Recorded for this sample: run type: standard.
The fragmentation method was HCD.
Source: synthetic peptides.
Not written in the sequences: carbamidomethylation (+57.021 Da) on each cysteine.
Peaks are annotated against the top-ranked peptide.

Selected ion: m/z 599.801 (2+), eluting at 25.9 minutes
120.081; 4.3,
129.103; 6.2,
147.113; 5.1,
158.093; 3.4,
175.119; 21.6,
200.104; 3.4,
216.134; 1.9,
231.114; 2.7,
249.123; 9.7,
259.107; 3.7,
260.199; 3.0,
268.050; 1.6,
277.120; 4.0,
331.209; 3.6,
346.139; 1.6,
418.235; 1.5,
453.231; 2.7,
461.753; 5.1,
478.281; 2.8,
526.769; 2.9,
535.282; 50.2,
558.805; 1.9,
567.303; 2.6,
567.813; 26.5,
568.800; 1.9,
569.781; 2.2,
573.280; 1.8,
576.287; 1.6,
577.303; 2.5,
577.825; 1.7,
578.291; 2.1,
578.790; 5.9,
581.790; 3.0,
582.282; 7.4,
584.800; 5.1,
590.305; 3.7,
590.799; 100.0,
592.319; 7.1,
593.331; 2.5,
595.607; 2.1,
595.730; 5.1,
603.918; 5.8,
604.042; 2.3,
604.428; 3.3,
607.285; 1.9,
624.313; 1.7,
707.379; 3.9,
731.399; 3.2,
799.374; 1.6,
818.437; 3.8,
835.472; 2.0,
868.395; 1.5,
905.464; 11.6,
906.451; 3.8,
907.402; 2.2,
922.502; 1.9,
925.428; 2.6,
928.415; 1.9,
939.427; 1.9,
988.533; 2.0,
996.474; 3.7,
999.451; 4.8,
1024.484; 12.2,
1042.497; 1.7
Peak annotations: {"y1+ +R": 175.119, "y3+ +GV": 331.209, "y4+ +F": 478.281, "y5+ +N": 592.319, "y7++ +SR": 418.235, "y8+ +S": 922.502, "y8++": 461.753, "y9++ +F": 535.282, "b2+ +EF": 277.120, "b5+ +SSR": 607.285, "b7+ +NF": 868.395, "b8+ +G": 925.428, "b9+ +V": 1024.484, "y1-NH3+": 158.093, "y6-NH3+": 731.399, "y7-NH3+": 818.437, "y8-NH3+": 905.464, "y8-NH3++": 453.231, "y9-NH3++": 526.769, "b2-H2O+": 259.107, "b3-H2O+": 346.139, "b8-H2O+": 907.402, "a2+": 249.123, "precursor-H2O++": 590.799, "imm. F": 120.081}
Possible identities:
#1 EFSSRNFGVR: secure
Formula: C52H79N17O16
Neutral mass: 1197.587 Da
Residues the ladder does not order: S4-R5